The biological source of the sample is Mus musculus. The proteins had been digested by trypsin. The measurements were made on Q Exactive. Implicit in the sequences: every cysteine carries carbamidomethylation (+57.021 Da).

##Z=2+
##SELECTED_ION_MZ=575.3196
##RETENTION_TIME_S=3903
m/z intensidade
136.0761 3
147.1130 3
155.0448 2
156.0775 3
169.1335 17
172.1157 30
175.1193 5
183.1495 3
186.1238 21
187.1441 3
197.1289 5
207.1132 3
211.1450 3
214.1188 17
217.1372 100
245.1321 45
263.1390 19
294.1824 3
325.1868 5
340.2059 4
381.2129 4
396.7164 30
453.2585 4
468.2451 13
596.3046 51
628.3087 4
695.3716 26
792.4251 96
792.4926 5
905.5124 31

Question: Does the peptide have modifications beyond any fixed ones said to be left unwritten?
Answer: Negative.

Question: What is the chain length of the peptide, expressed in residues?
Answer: It has 11 residues.

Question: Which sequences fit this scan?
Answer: {"MILPVGASSFK": 0.99}

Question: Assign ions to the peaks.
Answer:
147.1130: y1
169.1335: internal PV-28
183.1495: internal LP-28
197.1289: internal PV
211.1450: internal LP
217.1372: a2
245.1321: b2
294.1824: y2
325.1868: internal PVGA
340.2059: b3-18
381.2129: y3
396.7164: y8^2
453.2585: y9^2
468.2451: y4
596.3046: y6
695.3716: y7
792.4251: y8
905.5124: y9

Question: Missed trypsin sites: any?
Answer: Missed cleavages: none.

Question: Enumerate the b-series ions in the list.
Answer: b2.

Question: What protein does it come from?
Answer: Beta-enolase (Eno3, P21550), residues 169 to 179.